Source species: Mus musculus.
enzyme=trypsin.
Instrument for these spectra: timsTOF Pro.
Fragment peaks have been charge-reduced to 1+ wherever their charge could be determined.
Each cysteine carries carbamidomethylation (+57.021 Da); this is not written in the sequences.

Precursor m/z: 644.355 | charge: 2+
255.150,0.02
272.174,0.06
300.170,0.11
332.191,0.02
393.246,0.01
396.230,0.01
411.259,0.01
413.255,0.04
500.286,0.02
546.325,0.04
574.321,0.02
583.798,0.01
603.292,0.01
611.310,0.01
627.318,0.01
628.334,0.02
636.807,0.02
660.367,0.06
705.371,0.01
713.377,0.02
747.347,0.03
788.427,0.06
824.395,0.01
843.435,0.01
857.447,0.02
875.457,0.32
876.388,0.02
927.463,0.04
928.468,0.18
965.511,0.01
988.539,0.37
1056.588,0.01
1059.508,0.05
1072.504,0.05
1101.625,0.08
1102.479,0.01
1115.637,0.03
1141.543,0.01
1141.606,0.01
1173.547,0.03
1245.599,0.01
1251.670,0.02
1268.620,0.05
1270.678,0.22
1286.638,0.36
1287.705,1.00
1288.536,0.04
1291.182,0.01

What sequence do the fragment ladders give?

Precursor: m/z 644.355; charge: 2+; neutral mass: 1286.695 Da.

y ladder as read from the C-terminus, with water plus a proton (19.018) as the base:
y? 332.191: +313.173 = an open gap
y? 546.325: +214.134 = perhaps L/I + T (order unknown)
y? 660.367: +114.042 = N
y? 788.427: +128.060 = Q
y? 875.457: +87.030 = S
y? 988.539: +113.082 = L/I
y? 1101.625: +113.086 = L/I
Subtracting the last y ion from MH+: 186.08 = W

For the b series, read from the N-terminus and start from a proton (1.007):
b2 300.170: +299.163 = perhaps L/I + W (order unknown)
b3 413.255: +113.085 = L/I
b4 500.286: +87.031 = S
b? 1141.606: +641.320 = an open gap
What remains between the final b ion and the whole peptide (MH+, less water)? 128.09 = K

b 1141.606 plus y 332.191 differs from the neutral mass plus two protons by 185.09 = perhaps A + N, or G + Q (order unknown)

Partial sequence: WLLSQN[214.134][185.09]K. L = Leu or Ile.

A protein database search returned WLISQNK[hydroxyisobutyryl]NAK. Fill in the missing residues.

214.134 = K[hydroxyisobutyryl] (calculated 214.132)
185.09 = NA (calculated 185.080)
Its calculated mass is 1286.698 Da, and the precursor gives 1286.695.

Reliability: fairly high
Fragment assignments:
- 272.174: a2
- 300.170: b2
- 332.191: y3
- 413.255: b3
- 500.286: b4
- 546.325: y4
- 611.310: b5-17
- 660.367: y5
- 788.427: y6
- 857.447: y7-18
- 875.457: y7
- 988.539: y8
- 1101.625: y9
- 1141.606: b9
- 1287.705: parent